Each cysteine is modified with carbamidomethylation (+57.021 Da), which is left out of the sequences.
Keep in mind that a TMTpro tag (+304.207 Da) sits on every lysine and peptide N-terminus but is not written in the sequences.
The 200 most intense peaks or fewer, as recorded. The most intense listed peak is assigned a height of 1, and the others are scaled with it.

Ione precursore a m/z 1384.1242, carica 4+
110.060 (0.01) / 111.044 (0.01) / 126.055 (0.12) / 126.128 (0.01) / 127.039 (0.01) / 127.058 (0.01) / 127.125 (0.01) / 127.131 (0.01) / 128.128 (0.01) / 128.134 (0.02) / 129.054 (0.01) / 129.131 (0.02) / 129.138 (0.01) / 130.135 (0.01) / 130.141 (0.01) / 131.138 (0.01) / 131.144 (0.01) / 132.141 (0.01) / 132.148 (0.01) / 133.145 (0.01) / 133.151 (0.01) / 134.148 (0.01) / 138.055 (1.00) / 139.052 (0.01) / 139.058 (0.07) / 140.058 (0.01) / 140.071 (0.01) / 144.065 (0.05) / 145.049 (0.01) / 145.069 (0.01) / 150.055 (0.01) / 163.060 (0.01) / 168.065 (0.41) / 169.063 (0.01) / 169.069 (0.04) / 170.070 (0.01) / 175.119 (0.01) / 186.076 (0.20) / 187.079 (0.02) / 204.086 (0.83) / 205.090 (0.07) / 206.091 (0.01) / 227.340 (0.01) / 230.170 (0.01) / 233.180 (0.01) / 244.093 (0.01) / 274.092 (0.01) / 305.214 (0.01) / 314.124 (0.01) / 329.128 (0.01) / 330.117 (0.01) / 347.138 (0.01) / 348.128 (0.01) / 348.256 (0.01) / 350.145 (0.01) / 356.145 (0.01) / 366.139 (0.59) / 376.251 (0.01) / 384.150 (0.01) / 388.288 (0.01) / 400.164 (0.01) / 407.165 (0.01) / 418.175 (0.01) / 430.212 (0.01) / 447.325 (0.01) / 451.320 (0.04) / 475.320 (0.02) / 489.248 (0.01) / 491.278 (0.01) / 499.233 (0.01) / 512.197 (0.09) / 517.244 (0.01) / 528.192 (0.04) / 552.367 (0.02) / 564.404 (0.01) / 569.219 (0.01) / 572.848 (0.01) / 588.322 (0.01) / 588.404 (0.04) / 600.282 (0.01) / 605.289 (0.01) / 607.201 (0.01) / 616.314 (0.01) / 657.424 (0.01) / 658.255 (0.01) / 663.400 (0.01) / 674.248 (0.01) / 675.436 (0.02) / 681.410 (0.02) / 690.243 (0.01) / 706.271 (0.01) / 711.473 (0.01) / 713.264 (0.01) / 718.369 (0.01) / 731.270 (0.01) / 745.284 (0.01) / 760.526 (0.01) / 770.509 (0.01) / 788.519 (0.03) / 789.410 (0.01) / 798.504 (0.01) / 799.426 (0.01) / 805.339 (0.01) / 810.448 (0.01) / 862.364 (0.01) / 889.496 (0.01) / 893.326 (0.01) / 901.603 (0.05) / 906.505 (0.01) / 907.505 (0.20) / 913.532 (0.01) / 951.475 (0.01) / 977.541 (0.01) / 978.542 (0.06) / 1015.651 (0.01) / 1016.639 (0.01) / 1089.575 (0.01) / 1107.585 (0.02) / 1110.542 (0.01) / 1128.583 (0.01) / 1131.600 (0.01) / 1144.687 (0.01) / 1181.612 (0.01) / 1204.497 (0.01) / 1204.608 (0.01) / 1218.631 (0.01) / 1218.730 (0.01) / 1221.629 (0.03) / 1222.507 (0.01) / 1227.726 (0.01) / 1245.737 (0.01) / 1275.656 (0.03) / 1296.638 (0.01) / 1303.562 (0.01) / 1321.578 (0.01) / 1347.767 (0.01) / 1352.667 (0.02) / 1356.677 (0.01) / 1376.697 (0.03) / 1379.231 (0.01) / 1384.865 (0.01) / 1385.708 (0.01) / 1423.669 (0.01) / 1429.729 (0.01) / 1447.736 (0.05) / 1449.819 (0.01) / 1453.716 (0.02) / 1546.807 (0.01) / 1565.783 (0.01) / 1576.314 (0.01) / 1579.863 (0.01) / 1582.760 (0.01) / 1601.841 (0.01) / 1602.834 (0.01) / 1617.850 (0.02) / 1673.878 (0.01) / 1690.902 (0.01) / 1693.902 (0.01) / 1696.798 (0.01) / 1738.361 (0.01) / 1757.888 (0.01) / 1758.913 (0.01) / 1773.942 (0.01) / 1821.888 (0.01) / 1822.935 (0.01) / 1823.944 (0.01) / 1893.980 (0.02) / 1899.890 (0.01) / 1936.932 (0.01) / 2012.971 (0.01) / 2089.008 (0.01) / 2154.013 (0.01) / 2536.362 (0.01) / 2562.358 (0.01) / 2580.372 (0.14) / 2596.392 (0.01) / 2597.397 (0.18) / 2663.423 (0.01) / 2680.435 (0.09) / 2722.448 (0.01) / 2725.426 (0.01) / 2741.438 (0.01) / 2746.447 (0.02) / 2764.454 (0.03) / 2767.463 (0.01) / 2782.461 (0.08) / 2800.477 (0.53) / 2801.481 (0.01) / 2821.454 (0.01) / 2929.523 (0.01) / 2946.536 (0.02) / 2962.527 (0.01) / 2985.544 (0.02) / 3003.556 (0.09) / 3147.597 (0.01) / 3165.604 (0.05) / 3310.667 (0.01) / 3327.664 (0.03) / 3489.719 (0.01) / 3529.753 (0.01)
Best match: AVISLLNETMNEAPEETK with an N-glycan of about 2936 Da, composition not settled
Reliability: 90%
Fragment matches:
ion	m/z
oxonium HexNAc fragment	138.055
oxonium HexNAc	204.086
oxonium HexHexNAc	366.139
Y1+	2800.477
oxonium HexNAc-2H2O	168.065
oxonium HexNAc-H2O	186.076
y5+	907.505
Y0+	2597.397
oxonium HexHexNAcFuc	512.197
Y2+	3003.556
oxonium HexNAc isotope	205.090
oxonium HexNAc fragment isotope	139.058
y6+	978.542
Y3+	3165.604
oxonium HexNAc fragment	144.065
b6+	901.603
oxonium Hex2HexNAc	528.192
y1+	451.320
oxonium HexNAc-2H2O isotope	169.069
b3+	588.404
y8+	1221.629
b5+	788.519
Y4+	3327.664
y3+	681.410
b2+	475.320
y2+	552.367
y10+	1453.716
b4+	675.436
Y1+Fuc+	2946.536
oxonium HexNAc-H2O isotope	187.079
y7+	1107.585
y9+	1352.667
reporter	128.134
reporter	129.131
reporter	131.138
reporter	127.131
reporter	132.148
reporter	131.144
reporter	134.148
reporter	126.128
b8+	1144.687
reporter	127.125
reporter	130.141
b1+	376.251
b5-H2O+	770.509
reporter	130.135
b13+	1690.902
reporter	132.141
reporter	133.145
reporter	129.138
reporter	133.151
reporter	128.128
oxonium HexNAc 2nd isotope	206.091
intact tag	305.214
TMN-H2O internal	329.128
TMN internal	347.138
y3-H2O+	663.400
oxonium HexNAc fragment isotope	145.069
Y1+ isotope	2801.481
a5+	760.526
oxonium HexNAc-2H2O 2nd isotope	170.070
PEE internal	356.145
NE internal	244.093

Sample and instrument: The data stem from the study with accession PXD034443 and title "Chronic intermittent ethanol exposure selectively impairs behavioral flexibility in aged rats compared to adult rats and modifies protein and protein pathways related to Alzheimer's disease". The biological material was derived from Rattus norvegicus. Sample conditions: material: hippocampus; time: young adult (8 weeks old at start); tmt mix: ethanol gavage and water gavage rats; fraction: 23. Enzyme used for proteolysis: trypsin. The instrument was Q Exactive HF.